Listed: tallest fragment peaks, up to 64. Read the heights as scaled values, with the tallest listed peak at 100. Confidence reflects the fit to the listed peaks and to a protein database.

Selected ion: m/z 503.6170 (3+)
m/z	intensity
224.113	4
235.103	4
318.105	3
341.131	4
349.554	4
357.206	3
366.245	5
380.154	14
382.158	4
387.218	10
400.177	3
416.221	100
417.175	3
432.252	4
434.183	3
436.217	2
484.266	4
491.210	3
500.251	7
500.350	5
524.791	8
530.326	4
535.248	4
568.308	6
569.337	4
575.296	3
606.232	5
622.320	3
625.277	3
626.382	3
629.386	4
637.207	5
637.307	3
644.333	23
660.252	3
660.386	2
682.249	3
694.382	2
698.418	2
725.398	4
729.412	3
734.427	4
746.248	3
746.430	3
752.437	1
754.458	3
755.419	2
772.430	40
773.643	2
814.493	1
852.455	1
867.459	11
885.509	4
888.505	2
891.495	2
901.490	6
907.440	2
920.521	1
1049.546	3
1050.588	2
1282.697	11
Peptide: IIFSYIKLDPGSR, probability 99%
Calculated monoisotopic mass: 1507.8399 Da | Bond coverage: 6 of 12 | Protein: CUB and zona pellucida-like domain-containing protein 1 (Cuzd1, P70412) | Species: Mus musculus | Stretches of unproven order: I1-F3, L8-D9, P10-R13
Peak identities:
224.113	4	unassigned
235.103	4	unassigned
318.105	3	unassigned
341.131	4	unassigned
349.554	4	unassigned
357.206	3	unassigned
366.245	5	unassigned
380.154	14	unassigned
382.158	4	unassigned
387.218	10	unassigned
400.177	3	unassigned
416.221	100	y4
417.175	3	unassigned
432.252	4	unassigned
434.183	3	unassigned
436.217	2	unassigned
484.266	4	unassigned
491.210	3	unassigned
500.251	7	unassigned
500.350	5	unassigned
524.791	8	y9(2+)
530.326	4	unassigned
535.248	4	unassigned
568.308	6	y10(2+)
569.337	4	unassigned
575.296	3	unassigned
606.232	5	unassigned
622.320	3	unassigned
625.277	3	unassigned
626.382	3	unassigned
629.386	4	unassigned
637.207	5	unassigned
637.307	3	unassigned
644.333	23	y6
660.252	3	unassigned
660.386	2	unassigned
682.249	3	unassigned
694.382	2	unassigned
698.418	2	unassigned
725.398	4	unassigned
729.412	3	unassigned
734.427	4	unassigned
746.248	3	unassigned
746.430	3	unassigned
752.437	1	unassigned
754.458	3	unassigned
755.419	2	unassigned
772.430	40	y7
773.643	2	unassigned
814.493	1	unassigned
852.455	1	unassigned
867.459	11	unassigned
885.509	4	y8
888.505	2	unassigned
891.495	2	unassigned
901.490	6	unassigned
907.440	2	unassigned
920.521	1	unassigned
1049.546	3	unassigned
1050.588	2	unassigned
1282.697	11	unassigned

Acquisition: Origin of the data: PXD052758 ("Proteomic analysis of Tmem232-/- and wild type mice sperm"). Species sampled: Mus musculus. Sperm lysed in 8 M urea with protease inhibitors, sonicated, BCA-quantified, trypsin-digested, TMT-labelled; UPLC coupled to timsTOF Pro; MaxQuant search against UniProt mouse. Experimental condition: material: sperm from caudal epididymis; time: 8 weeks old; multiplexed genotypes: Tmem232 knockout and wild type. Proteins were digested with trypsin. Instrument used: timsTOF Pro. Note that fragments of known charge are reported as if singly charged.